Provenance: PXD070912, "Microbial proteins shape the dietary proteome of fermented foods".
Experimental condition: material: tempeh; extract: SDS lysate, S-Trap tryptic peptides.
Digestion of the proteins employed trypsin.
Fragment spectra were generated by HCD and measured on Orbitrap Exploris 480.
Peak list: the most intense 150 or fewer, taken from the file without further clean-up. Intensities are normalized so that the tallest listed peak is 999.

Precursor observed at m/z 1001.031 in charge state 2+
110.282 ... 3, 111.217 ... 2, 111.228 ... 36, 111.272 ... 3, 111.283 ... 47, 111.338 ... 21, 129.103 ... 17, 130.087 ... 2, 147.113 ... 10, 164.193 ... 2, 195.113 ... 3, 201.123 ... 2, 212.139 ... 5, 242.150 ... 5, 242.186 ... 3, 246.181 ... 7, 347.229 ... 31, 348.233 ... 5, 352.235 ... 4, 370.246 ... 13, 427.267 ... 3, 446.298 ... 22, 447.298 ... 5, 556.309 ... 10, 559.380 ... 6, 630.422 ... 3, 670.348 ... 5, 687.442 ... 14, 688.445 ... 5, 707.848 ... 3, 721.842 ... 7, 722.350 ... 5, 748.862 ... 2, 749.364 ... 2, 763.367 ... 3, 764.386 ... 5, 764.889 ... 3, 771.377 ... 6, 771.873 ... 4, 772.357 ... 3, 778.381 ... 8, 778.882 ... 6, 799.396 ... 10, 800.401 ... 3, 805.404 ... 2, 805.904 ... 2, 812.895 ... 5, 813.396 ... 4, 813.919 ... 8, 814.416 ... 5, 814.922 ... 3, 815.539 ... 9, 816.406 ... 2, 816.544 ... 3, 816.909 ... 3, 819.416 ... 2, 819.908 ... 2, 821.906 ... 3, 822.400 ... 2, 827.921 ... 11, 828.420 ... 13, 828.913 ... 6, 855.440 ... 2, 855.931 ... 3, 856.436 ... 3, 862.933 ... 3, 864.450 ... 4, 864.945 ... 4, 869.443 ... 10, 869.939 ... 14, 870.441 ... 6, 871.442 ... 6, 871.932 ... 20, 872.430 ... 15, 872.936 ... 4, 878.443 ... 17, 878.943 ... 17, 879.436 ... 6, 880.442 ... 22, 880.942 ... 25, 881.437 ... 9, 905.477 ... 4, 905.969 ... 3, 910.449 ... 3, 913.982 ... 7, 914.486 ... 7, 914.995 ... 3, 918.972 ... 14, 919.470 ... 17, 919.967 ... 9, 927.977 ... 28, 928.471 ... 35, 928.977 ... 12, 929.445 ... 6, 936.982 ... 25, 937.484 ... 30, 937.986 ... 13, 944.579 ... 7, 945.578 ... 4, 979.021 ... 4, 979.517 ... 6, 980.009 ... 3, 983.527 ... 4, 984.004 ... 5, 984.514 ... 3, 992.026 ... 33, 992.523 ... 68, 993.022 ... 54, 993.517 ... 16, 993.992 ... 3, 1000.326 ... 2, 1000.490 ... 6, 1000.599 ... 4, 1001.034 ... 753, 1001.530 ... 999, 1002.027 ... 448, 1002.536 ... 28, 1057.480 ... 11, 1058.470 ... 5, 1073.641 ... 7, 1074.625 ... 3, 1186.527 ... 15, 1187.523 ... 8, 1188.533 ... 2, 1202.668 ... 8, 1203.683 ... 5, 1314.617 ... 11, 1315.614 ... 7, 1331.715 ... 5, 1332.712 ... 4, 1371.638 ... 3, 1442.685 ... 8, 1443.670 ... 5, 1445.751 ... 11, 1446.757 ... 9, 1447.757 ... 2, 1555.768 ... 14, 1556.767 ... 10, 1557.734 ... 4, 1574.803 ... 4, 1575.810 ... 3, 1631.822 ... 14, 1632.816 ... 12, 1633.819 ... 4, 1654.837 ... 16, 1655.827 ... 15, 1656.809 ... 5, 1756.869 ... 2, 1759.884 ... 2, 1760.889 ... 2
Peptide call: KLQGENEEEEKGAIVTVK, probability 0.99
PTMs: none
Elemental formula: C85H145N23O32
Order taken from the database: none
Labelled peaks:
y1-H2O	129.103
y1-NH3	130.087
y1	147.113
int. VT	201.123
int. LQ	242.150
b2	242.186
y2	246.181
y3	347.229
y3 iso1	348.233
b3-H2O	352.235
b3	370.246
b4	427.267
y4	446.298
y4 iso1	447.298
b5	556.309
y5	559.380
y6	630.422
b6	670.348
y7	687.442
y7 iso1	688.445
b13++	721.842
b13++ iso1	722.350
b14++	778.381
b14++ iso1	778.882
b7	799.396
b7 iso1	800.401
y8	815.539
y15++	816.406
y8 iso1	816.544
y15++ iso1	816.909
b15-NH3++	819.416
b15++	827.921
b15++ iso1	828.420
b16-H2O++	869.443
b16-NH3++	869.939
b16-NH3++ iso1	870.441
y16-H2O++	871.442
y16-NH3++	871.932
y16-NH3++ iso1	872.430
y16-NH3++ iso2	872.936
b16++	878.443
b16++ iso1	878.943
y16++	880.442
y16++ iso1	880.942
y16++ iso2	881.437
b17-H2O++	918.972
b17-H2O++ iso1	919.470
b17-H2O++ iso2	919.967
b17++	927.977
y17-NH3++	928.471
y17-NH3++ iso1	928.977
y17++	936.982
y17++ iso1	937.484
y17++ iso2	937.986
y9	944.579
y9 iso1	945.578
prec-H2O++	992.026
prec-NH3++	992.523
prec-NH3++ iso1	993.022
prec-NH3++ iso2	993.517
prec++	1001.034
prec++ iso1	1001.530
prec++ iso2	1002.027
prec++ iso3	1002.536
b9	1057.480
b10	1186.527
b10 iso1	1187.523
b10 iso2	1188.533
y11	1202.668
b11	1314.617
b11 iso1	1315.614
y12	1331.715
y12 iso1	1332.712
b12	1371.638
b13	1442.685
y13	1445.751
y13 iso1	1446.757
y13 iso2	1447.757
b14	1555.768
b14 iso1	1556.767
y14	1574.803
y14 iso1	1575.810
y15	1631.822
y15 iso1	1632.816
y15 iso2	1633.819
b15	1654.837
b15 iso1	1655.827
y16	1759.884
y16 iso1	1760.889